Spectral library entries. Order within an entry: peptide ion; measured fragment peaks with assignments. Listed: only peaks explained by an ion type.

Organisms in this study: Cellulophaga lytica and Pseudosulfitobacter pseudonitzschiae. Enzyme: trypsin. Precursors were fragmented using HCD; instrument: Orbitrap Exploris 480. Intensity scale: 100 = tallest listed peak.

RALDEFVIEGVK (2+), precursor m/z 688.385
831.437/100.0 [b7]
1130.586/96.5 [b10]
147.113/73.6 [y1]
1073.563/68.6 [b9]
129.102/59.8 [y1-H2O]
303.203/59.2 [y3]
944.521/57.6 [b8]
1229.654/53.0 [b11]
1201.657/41.1 [y11-H2O]
456.257/39.8 [b4]
679.872/38.9 [precursor-NH3(2+)]
732.367/35.8 [b6]
432.245/34.0 [y4]
130.086/30.8 [y1-NH3]
920.511/21.0 [y8]
916.527/19.8 [a8]
545.331/18.0 [y5]
416.222/17.4 [b7(2+)]
803.442/16.9 [a7]
472.764/16.9 [b8(2+)]
246.181/16.3 [y2]
585.300/15.7 [b5]
1045.569/14.6 [a9]
679.381/14.2 [precursor-H2O(2+)]
300.156/13.6 [internal ALD]
120.081/10.6 [imm. F]
414.235/9.8 [y4-H2O]
243.134/9.7 [internal IE]
537.284/9.5 [b9(2+)]
102.055/9.3 [imm. E]
565.796/8.4 [b10(2+)]
1219.651/6.2 [y11]
1102.584/5.9 [a10]
814.415/5.7 [b7-NH3]
187.071/5.7 [internal EG]
791.470/5.1 [y7]
1148.618/4.7 [y10]
644.397/4.4 [y6]
1056.540/4.3 [b9-NH3]
Confidence in the match: very strong, 99%